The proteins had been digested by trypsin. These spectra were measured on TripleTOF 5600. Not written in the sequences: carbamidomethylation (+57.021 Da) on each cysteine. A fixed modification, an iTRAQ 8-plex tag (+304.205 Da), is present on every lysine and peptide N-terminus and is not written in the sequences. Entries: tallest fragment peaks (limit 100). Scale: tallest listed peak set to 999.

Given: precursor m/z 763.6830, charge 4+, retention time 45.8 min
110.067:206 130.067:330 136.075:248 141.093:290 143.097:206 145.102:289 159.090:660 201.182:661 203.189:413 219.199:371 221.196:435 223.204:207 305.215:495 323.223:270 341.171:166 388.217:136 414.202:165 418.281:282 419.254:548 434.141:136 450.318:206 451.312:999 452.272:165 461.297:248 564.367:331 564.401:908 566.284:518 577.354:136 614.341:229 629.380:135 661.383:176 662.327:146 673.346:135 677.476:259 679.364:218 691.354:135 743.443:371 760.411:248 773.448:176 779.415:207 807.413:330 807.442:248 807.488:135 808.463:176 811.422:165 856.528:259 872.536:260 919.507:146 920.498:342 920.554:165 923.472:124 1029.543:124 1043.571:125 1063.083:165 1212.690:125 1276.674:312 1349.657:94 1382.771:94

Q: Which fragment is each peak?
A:
136.075 → imm Y
159.090 → imm W
419.254 → b1
451.312 → y1
564.401 → y2
566.284 → b2
677.476 → y3
679.364 → b3
807.442 → b4
919.507 → b10(2+)
920.498 → b5
1276.674 → b8

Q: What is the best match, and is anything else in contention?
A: NM(ox)LQLLQDKETYSWLLK - 0.99